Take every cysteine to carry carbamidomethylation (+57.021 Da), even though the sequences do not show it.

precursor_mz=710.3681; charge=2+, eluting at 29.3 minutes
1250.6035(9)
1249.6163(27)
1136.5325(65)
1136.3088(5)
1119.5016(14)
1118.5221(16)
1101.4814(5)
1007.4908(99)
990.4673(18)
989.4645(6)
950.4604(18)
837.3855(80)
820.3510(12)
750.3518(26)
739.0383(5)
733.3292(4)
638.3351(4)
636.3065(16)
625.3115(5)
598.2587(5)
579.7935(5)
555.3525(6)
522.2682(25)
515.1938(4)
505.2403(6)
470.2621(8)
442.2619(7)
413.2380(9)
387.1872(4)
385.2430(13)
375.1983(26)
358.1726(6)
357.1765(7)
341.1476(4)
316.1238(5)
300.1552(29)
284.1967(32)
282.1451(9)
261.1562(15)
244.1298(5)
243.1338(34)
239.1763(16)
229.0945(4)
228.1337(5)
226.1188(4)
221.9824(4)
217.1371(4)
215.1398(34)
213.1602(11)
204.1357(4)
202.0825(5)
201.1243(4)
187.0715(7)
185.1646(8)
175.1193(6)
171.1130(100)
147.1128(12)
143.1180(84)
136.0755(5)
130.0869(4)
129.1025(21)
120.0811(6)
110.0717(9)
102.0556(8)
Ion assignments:
171.1130 b2
1007.4908 y9
143.1180 a2
837.3855 y7
1136.5325 y10
215.1398 int(IE-28)
243.1338 int(IE)
284.1967 b3
300.1552 int(IEG)
1249.6163 y11
375.1983 y3
750.3518 y6
522.2682 y4
129.1025 y1-18
950.4604 y8
990.4673 y9-17
1118.5221 y10-18
636.3065 y5
261.1562 y2
1119.5016 y10-17
385.2430 a4
147.1128 y1
820.3510 y7-17
213.1602 int(VI)
282.1451 int(IEG-18)
413.2380 b4
470.2621 b5
185.1646 int(VI-28)
102.0556 immonium E
187.0715 int(EG)
358.1726 y3-17
120.0811 immonium F
505.2403 y4-17
202.0825 int(SN)
316.1238 int(SNN)
625.3115 y11^2+
244.1298 y2-17
229.0945 int(NN)
201.1243 int(LS)
733.3292 y6-17
130.0869 y1-17
387.1872 int(EGLS)
Top hit: AVIEGLSNNFNNK
ID confidence: almost certain
Intensity explained: 88%
Cleavages seen: 11 of 12
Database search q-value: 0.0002
Protein match: Glucose-6-phosphate isomerase (pgi, B0MH85)
Residues: 90-102
Species: Anaerostipes caccae

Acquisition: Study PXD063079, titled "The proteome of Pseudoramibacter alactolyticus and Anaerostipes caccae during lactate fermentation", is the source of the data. Species listed for the study: Anaerostipes caccae and Pseudoramibacter alactolyticus. Conditions of this sample: material: cells; time: mid-exponential phase. Peptides were generated by digestion with trypsin. Instrument: Q Exactive, HCD.